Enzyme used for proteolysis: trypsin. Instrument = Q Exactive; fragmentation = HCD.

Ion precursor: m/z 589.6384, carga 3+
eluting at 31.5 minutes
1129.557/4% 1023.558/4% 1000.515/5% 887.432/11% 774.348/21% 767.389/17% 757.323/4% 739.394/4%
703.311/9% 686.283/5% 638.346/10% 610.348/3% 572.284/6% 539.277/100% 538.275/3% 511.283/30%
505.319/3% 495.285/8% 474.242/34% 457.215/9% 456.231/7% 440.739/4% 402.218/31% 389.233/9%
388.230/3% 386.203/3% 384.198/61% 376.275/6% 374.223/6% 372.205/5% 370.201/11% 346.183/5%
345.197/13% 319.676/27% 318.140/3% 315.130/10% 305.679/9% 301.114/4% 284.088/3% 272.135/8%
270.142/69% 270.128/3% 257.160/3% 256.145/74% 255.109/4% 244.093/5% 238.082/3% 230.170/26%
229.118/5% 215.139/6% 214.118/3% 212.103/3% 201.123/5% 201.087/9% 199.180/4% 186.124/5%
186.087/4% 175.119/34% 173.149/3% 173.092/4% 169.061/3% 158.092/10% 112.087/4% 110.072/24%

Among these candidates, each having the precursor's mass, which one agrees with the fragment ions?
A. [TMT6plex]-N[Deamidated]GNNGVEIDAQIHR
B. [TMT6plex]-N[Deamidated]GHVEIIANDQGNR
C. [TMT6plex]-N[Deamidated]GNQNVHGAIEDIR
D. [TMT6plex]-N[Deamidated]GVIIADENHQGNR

It's B: [TMT6plex]-N[Deamidated]GHVEIIANDQGNR.

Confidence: secure, 99%
Ions assigned:
  175.119 y1+
  346.183 y3+
  474.242 y4+
  703.311 y6+
  774.348 y7+
  887.432 y8+
  1000.515 y9+
  1129.557 y10+
  345.197 b1+
  402.218 b2+
  539.277 b3+
  270.142 b3++
  638.346 b4+
  319.676 b4++
  767.389 b5+
  384.198 b5++
  440.739 b6++
  158.092 y1-NH3+
  272.135 y2-NH3+
  456.231 y4-H2O+
  457.215 y4-NH3+
  686.283 y6-NH3+
  757.323 y7-NH3+
  374.223 a2+
  511.283 a3+
  610.348 a4+
  739.394 a5+
  186.087 AN internal
  201.123 VE-CO internal
  229.118 VE internal
  244.093 DQ internal
  301.114 AND internal
  110.072 immonium H
  112.087 immonium R-NH3
  230.170 intact tag